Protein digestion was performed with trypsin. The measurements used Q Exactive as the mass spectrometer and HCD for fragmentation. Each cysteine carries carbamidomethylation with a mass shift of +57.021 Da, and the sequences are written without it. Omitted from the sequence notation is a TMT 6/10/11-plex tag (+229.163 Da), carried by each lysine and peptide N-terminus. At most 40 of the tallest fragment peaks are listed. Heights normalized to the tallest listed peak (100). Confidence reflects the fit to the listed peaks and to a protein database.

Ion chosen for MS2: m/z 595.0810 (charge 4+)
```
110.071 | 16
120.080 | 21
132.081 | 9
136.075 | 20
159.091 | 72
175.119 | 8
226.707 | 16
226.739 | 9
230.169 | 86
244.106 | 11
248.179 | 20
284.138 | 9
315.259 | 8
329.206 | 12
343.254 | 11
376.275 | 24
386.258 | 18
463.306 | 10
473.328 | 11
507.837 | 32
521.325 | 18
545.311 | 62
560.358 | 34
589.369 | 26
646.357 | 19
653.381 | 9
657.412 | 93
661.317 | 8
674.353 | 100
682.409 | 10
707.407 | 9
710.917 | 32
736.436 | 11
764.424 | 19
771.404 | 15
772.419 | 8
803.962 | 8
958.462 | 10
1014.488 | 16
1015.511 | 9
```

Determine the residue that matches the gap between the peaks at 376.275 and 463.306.
Taking the difference yields 87.031, in agreement with serine (S), residue mass 87.032.

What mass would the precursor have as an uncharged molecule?
Take the m/z, subtract 1.00728, multiply what remains by 4, and you get 2376.295 Da.

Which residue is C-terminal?
K, lysine.

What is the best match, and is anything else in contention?
ISDEPWGWYKPPSK (confidence 99%)

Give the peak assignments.
- 136.075: immonium Y
- 159.091: immonium W
- 230.169: tag ion
- 244.106: int(WG)
- 284.138: int(PW)
- 315.259: a1
- 329.206: y4^2
- 343.254: b1
- 376.275: y1
- 463.306: y2
- 507.837: y5^2
- 521.325: int(YK)
- 545.311: b3
- 560.358: y3
- 589.369: y6^2
- 646.357: a4
- 657.412: y4
- 674.353: b4
- 682.409: y7^2
- 707.407: int(WYK)
- 710.917: y8^2
- 764.424: int(GWYK)
- 771.404: b5
- 772.419: b5 M+1
- 803.962: y9^2

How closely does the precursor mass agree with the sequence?
The theoretical value, m/z 595.0844, yields a relative error of -5.8 ppm.

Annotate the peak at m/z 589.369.
m/z 589.369 is labelled y6^2, which refers to the last 6 residues (YKPPSK), charge 2+.

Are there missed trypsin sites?
None were missed.